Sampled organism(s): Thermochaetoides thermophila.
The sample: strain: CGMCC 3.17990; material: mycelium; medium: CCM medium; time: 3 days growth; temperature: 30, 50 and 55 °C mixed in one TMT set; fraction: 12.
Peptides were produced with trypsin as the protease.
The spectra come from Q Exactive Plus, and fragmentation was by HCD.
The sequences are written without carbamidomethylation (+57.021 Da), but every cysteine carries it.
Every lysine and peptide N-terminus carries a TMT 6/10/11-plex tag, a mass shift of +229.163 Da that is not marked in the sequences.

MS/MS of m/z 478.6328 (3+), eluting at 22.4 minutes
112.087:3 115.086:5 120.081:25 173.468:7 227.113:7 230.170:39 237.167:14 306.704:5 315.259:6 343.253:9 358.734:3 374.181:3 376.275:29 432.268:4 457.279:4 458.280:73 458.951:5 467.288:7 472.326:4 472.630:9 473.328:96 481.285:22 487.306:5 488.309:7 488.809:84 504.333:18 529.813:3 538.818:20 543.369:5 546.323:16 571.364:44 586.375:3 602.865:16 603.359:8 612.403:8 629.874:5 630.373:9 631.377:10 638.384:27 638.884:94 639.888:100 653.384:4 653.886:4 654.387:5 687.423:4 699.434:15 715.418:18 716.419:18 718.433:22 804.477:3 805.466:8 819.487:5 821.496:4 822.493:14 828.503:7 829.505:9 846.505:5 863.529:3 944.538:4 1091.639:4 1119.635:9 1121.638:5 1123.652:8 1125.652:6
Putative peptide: IDIFSRPK
Match confidence: 99%
Molecular formula: C61[13C]8H114N14[15N]2O16; Precursor error: -2.9 ppm; Matched intensity: 54%; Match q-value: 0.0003
Peak assignments:
imm(R-NH3)	112.087
imm(F)	120.081
intact tag	230.170
y2²⁺	237.167
y3-NH3²⁺	306.704
a1	315.259
b1	343.253
y4²⁺	358.734
y1	376.275
y5²⁺	432.268
b2	458.280
precursor-H2O³⁺	472.630
y2	473.328
b6²⁺	481.285
y6²⁺	488.809
b7²⁺	529.813
a3	543.369
y7²⁺	546.323
b3	571.364
y3-NH3	612.403
y4-NH3	699.434
b4	718.433
b5	805.466
y5-NH3	846.505
y5	863.529
b6-NH3	944.538
y7	1091.639